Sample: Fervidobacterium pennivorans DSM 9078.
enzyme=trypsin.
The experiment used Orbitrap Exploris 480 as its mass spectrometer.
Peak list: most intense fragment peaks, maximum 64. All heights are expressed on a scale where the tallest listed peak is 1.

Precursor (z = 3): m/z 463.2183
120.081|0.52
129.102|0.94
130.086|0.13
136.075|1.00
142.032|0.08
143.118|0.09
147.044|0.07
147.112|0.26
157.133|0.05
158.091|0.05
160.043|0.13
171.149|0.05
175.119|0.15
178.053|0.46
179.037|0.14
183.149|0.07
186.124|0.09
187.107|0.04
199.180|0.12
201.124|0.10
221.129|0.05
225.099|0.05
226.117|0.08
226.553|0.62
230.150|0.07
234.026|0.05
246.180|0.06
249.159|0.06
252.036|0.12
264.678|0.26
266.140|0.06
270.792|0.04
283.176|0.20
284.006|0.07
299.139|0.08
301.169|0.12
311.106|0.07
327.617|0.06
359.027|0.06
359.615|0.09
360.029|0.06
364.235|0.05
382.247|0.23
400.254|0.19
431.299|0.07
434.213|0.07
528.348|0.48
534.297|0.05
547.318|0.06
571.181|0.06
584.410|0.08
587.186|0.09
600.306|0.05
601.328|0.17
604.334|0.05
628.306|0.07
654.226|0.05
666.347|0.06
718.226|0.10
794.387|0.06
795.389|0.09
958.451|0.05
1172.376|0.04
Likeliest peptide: M(+15.99)YM(+15.99)EMAAPGKVK (0.50) or M(+15.99)YMEM(+15.99)AAPGKVK (0.45)
Neutral mass: 1386.633 Da
Peak assignments for the first candidate:
ion	m/z
imm. Y	136.075
y1-H2O	129.102
y5	528.348
y1	147.112
y5 2+	264.678
internal PGKV	382.247
internal PGK	283.176
y1-NH3	130.086
b5	718.226
b4	587.186
internal APG	226.117
b2	311.106
y4	431.299
y2	246.180
b5-CH4SO	654.226